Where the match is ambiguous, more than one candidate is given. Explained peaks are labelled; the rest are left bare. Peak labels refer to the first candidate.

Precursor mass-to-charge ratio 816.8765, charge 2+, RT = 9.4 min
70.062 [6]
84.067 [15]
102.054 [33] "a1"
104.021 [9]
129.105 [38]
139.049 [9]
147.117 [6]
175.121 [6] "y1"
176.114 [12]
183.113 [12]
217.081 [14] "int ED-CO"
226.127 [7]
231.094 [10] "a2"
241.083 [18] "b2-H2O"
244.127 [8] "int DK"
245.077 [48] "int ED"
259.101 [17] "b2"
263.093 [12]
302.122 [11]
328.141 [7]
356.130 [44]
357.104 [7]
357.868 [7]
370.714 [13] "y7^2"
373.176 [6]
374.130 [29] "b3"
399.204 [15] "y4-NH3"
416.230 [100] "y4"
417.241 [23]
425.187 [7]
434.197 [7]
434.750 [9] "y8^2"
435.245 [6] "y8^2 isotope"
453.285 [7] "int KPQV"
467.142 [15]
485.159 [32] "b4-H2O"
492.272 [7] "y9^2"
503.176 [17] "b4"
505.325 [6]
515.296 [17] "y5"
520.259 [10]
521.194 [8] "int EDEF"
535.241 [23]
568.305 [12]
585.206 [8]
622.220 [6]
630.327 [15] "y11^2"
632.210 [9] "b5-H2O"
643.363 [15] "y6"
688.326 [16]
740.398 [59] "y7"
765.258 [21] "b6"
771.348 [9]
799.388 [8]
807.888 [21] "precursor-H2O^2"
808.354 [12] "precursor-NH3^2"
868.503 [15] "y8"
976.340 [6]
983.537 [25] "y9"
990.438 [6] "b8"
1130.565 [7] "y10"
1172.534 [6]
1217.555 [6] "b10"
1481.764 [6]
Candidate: EEDEFDKPQVPGSR
Match probability: 99%
Modified residues: none | Molecular formula: C69H105N19O27 | Intensity explained: 62% | Bonds covered: 10 of 13 | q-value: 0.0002 | Protein: Pollen-specific leucine-rich repeat extensin-like protein 2 (LOC113218516, A0A7M7MW66) | Precursor neutral mass: 1631.738 Da | Peptide ends: one end was not made by the enzyme

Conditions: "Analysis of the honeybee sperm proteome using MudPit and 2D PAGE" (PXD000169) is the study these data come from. Biological source: Apis mellifera. Sample details: material: sperm; time: adult male, 2-3 weeks after emergence; method: MudPIT, strong cation exchange then C18, Agilent QTOF. The proteins were cleaved with trypsin.